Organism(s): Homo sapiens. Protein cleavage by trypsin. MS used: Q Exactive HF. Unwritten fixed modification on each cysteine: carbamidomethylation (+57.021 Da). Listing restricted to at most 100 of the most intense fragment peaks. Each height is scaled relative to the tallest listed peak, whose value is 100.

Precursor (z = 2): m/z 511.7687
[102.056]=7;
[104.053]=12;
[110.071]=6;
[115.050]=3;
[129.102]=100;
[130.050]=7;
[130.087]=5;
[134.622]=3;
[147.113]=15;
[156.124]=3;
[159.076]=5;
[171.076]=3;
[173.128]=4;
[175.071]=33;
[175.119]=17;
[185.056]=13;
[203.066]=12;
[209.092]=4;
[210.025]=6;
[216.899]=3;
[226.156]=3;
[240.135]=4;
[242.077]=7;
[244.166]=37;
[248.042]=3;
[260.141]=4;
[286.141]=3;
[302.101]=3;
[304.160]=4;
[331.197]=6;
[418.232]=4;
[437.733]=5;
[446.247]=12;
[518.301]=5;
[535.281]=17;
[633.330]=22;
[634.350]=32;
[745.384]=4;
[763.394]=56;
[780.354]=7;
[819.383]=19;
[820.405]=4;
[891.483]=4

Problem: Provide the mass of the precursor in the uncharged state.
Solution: 1021.523 Da; that is (m/z − 1.00728) times 2.

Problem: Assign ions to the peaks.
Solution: {"imm. E": 102.056, "imm. M": 104.053, "y1": 175.119, "b2": 260.141, "y8-NH3++": 437.733, "y8++": 446.247, "y5": 535.281, "y6": 634.350, "y7-H2O": 745.384, "y7": 763.394, "y8": 891.483}

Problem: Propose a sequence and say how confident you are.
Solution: MKEVSSVSR, probability 99%

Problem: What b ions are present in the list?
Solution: b2.